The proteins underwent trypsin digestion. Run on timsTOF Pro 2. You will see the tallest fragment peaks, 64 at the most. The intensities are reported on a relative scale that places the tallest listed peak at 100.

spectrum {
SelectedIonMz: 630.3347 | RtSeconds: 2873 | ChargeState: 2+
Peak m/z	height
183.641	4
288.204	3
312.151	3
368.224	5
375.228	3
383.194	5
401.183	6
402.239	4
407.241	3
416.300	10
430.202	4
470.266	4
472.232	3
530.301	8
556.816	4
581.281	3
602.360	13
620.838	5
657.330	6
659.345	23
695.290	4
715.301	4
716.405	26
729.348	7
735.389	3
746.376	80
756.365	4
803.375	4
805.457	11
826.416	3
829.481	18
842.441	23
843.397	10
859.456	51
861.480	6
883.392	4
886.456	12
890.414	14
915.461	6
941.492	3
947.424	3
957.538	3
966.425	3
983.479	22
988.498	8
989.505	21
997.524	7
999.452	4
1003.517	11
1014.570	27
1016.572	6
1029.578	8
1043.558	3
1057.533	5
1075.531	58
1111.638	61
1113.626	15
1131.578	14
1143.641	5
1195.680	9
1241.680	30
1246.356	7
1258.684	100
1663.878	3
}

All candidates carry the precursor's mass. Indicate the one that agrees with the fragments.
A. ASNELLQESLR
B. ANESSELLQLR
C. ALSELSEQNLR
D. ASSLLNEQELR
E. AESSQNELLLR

Best fit: C
Compare the matched b and y ions: 2 for A, 1 for B, 8 for C, 2 for D and 2 for E.

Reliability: 0.99
Fragment ions: y2 (288.204); b4-H2O (383.194); y3 (402.239); y4 (530.301); y5 (659.345); y6-NH3 (729.348); y6 (746.376); y7-NH3 (842.441); y7 (859.456); y8 (988.498); y9-H2O (1057.533); y9 (1075.531)
Probable co-eluting peptide: FPGQLNADLRK/2 at m/z 629.85, with y5 (602.360); b6 (657.330); y6 (716.405); y7 (829.481); b8 (843.397); y8 (957.538)